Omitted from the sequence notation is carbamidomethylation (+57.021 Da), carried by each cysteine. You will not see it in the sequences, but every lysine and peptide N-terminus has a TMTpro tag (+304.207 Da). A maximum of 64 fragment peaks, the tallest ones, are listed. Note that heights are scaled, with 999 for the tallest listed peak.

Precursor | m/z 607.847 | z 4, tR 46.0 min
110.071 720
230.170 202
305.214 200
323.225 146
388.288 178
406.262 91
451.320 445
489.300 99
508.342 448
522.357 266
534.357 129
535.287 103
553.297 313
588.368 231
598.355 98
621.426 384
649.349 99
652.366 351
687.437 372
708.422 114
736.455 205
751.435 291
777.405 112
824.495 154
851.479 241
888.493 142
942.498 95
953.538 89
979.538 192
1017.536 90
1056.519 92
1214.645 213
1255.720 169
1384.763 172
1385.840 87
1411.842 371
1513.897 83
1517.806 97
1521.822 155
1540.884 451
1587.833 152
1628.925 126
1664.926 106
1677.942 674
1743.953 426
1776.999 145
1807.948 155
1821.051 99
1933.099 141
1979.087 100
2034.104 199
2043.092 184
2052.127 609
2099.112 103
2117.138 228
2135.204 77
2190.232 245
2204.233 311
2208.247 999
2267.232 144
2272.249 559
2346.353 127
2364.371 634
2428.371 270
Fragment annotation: 110.07 -> immonium H | 1677.94 -> y9 | 1540.88 -> y8 | 508.34 -> y2 | 451.32 -> y1 | 1743.95 -> b10-CH4SO | 621.43 -> y3 | 687.44 -> b4-CH4SO | 1411.84 -> y7 | 652.37 -> b3 | 553.30 -> b2 | 751.44 -> b4 | 2428.37 -> precursor | 851.48 -> y5 | 588.37 -> b3-CH4SO | 736.46 -> y4 | 305.21 -> cleaved tag | 979.54 -> y6 | 1807.95 -> b10 | 824.50 -> b5-CH4SO | 1777.00 -> y10 | 888.49 -> b5 | 1628.93 -> b9-CH4SO | 535.29 -> b2-H2O | 489.30 -> b2-CH4SO | 406.26 -> b1 | 1017.54 -> b6 | 953.54 -> b6-CH4SO | 1385.84 -> b7-CH4SO | 1513.90 -> b8-CH4SO
ID: TM(+15.99)VVHEKQDDLGK
Confidence: 99%
Molecular formula: C87[13C]21H181N21[15N]6O32S
Monoisotopic mass: 2427.3613 Da
Share of listed intensity explained: 52%
Bonds covered: 12 of 12
Neutral mass: 2427.359 Da

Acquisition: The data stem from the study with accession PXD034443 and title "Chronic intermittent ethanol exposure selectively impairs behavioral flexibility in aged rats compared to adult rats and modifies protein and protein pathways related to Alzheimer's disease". The biological material was derived from Rattus norvegicus. Conditions of this sample: material: hippocampus; time: young adult (8 weeks old at start); tmt mix: ethanol gavage and water gavage rats; fraction: 1. The protease here was trypsin. Which instrument? Q Exactive HF.